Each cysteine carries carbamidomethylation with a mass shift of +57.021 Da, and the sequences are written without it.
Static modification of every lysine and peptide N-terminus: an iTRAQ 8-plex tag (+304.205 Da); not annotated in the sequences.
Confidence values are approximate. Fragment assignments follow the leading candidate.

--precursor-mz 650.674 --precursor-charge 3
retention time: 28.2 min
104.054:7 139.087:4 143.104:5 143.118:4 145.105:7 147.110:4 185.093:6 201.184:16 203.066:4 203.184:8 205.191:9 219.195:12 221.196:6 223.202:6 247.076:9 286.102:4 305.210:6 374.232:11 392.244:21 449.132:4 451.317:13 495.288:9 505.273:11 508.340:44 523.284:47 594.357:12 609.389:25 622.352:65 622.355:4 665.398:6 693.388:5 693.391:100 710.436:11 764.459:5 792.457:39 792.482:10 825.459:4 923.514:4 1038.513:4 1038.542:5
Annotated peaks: 451.317 = y1 +K, 508.340 = y2 +G, 609.389 = y3 +T, 710.436 = y4 +T, 825.459 = y5 +D, 392.244 = b1 +S, 523.284 = b2 +M, 622.352 = b3 +V, 693.391 = b4 +A, 792.457 = b5 +V, 505.273 = b2-18, 495.288 = a2, 594.357 = a3, 665.398 = a4, 764.459 = a5, 203.066 = internal DS, 247.076 = internal MD, 449.132 = internal MDSD, 104.054 = M immonium, 305.210 = whole tag
Suggested sequence: SMVAVMDSDTTGK
Assignment confidence: 0.99
Modifications: only the fixed ones
Theoretical neutral mass: 1949.0059 Da
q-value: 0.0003
Source protein: EF-hand domain-containing protein (PCYOX1, A0ABI7ZTT2)
Neutral mass: 1949.000 Da

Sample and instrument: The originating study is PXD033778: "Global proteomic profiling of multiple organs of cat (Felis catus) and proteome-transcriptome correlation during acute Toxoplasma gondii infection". Species of origin: Felis catus. Experimental condition: time: 7 days post-infection. Cleaved with trypsin. Tandem mass spectra were obtained on TripleTOF 5600.